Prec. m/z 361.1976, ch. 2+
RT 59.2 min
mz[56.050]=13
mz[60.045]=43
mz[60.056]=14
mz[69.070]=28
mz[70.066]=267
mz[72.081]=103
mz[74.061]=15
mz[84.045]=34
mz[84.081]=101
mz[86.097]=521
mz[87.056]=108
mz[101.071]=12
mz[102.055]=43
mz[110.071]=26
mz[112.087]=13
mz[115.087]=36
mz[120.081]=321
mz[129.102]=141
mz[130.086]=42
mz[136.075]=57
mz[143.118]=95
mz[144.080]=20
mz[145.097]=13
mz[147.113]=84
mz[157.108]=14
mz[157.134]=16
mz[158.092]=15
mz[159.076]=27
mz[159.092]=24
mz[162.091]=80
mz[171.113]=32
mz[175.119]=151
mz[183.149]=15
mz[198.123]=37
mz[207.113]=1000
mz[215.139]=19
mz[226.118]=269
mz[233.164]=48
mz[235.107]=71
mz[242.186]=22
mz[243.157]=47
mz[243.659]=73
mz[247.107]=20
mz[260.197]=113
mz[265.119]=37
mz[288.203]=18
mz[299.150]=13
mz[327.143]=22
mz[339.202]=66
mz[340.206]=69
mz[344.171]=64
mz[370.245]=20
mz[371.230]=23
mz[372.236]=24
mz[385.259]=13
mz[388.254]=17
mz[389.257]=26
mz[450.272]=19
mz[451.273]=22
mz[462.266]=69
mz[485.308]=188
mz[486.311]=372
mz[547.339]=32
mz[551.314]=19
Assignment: SATSSLR
Reliability: very likely
Lower-ranked matches: n/a
Modifications: none; Bonds covered: 4 of 6; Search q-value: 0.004; Neutral mass: 720.381 Da; Residues the ladder does not order: S1-A2
Matched peaks:
mz[56.050]=13 "unassigned"
mz[60.045]=43 "a1"
mz[60.056]=14 "unassigned"
mz[69.070]=28 "unassigned"
mz[70.066]=267 "unassigned"
mz[72.081]=103 "unassigned"
mz[74.061]=15 "immonium T"
mz[84.045]=34 "unassigned"
mz[84.081]=101 "unassigned"
mz[86.097]=521 "immonium L/I"
mz[87.056]=108 "unassigned"
mz[101.071]=12 "unassigned"
mz[102.055]=43 "unassigned"
mz[110.071]=26 "unassigned"
mz[112.087]=13 "immonium R-17"
mz[115.087]=36 "unassigned"
mz[120.081]=321 "unassigned"
mz[129.102]=141 "unassigned"
mz[130.086]=42 "unassigned"
mz[136.075]=57 "unassigned"
mz[143.118]=95 "unassigned"
mz[144.080]=20 "unassigned"
mz[145.097]=13 "unassigned"
mz[147.113]=84 "unassigned"
mz[157.108]=14 "y1-18"
mz[157.134]=16 "unassigned"
mz[158.092]=15 "y1-17"
mz[159.076]=27 "b2"
mz[159.092]=24 "unassigned"
mz[162.091]=80 "unassigned"
mz[171.113]=32 "unassigned"
mz[175.119]=151 "y1"
mz[183.149]=15 "unassigned"
mz[198.123]=37 "unassigned"
mz[207.113]=1000 "unassigned"
mz[215.139]=19 "unassigned"
mz[226.118]=269 "unassigned"
mz[233.164]=48 "unassigned"
mz[235.107]=71 "unassigned"
mz[242.186]=22 "unassigned"
mz[243.157]=47 "unassigned"
mz[243.659]=73 "unassigned"
mz[247.107]=20 "unassigned"
mz[260.197]=113 "unassigned"
mz[265.119]=37 "unassigned"
mz[288.203]=18 "y2"
mz[299.150]=13 "unassigned"
mz[327.143]=22 "unassigned"
mz[339.202]=66 "unassigned"
mz[340.206]=69 "unassigned"
mz[344.171]=64 "unassigned"
mz[370.245]=20 "unassigned"
mz[371.230]=23 "unassigned"
mz[372.236]=24 "unassigned"
mz[385.259]=13 "unassigned"
mz[388.254]=17 "unassigned"
mz[389.257]=26 "unassigned"
mz[450.272]=19 "unassigned"
mz[451.273]=22 "unassigned"
mz[462.266]=69 "y4"
mz[485.308]=188 "unassigned"
mz[486.311]=372 "unassigned"
mz[547.339]=32 "unassigned"
mz[551.314]=19 "unassigned"

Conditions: Organisms in this study: Homo sapiens and Mus musculus. Peptides were produced with trypsin as the protease. The spectra were recorded on Q Exactive.